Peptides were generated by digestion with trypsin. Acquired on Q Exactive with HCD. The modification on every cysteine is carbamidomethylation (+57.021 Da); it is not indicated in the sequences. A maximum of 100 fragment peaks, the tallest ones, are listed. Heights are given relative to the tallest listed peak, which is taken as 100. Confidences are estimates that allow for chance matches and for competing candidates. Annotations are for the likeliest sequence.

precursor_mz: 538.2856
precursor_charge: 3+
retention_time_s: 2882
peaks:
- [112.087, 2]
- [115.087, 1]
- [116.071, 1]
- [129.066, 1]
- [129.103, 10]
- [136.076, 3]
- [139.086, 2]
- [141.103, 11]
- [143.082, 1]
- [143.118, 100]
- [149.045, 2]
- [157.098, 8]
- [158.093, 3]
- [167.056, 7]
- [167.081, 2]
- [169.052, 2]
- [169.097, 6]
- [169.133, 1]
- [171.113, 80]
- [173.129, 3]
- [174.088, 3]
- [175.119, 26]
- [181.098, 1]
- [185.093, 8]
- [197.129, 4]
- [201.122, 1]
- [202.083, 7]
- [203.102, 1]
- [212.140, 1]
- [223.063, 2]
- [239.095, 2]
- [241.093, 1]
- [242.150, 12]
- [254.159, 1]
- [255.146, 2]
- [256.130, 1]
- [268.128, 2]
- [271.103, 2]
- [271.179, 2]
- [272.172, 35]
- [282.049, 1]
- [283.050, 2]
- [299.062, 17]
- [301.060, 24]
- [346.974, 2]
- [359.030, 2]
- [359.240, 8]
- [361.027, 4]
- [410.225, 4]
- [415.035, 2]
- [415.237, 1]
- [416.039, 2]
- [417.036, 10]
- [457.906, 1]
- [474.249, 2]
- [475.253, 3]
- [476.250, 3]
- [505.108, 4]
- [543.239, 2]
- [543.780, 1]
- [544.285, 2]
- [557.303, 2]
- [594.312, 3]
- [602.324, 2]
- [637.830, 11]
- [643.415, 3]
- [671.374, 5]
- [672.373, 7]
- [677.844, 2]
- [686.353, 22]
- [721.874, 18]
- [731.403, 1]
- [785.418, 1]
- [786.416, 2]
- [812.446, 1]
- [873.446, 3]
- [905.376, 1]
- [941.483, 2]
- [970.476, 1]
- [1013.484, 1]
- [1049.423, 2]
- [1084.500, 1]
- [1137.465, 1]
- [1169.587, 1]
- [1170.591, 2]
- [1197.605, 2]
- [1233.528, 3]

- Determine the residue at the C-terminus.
  That is arginine (R).

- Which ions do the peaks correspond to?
  - R-NH3 immonium, 112.087
- internal-AP-CO, 141.103
- a2, 143.118
- internal-PS-CO, 157.098
- y1-NH3, 158.093
- internal-PS-H2O, 167.081
- internal-AP, 169.097
- b2, 171.113
- y1, 175.119
- internal-PS, 185.093
- b3, 242.150
- internal-APS, 256.130
- y2-NH3, 271.179
- y3, 359.240
- y7++, 415.237
- y12+++, 457.906
- internal-PSTQE, 543.239
- y9++, 543.780
- y10++, 594.312
- y5, 602.324
- y11++, 637.830
- y12-NH3++, 677.844
- y12++, 686.353
- y13++, 721.874
- y7-NH3, 812.446
- y8-NH3, 941.483
- y10-NH3, 1170.591

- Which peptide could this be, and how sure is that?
  AVAPSTQEARNEAIR
Certainty: 99%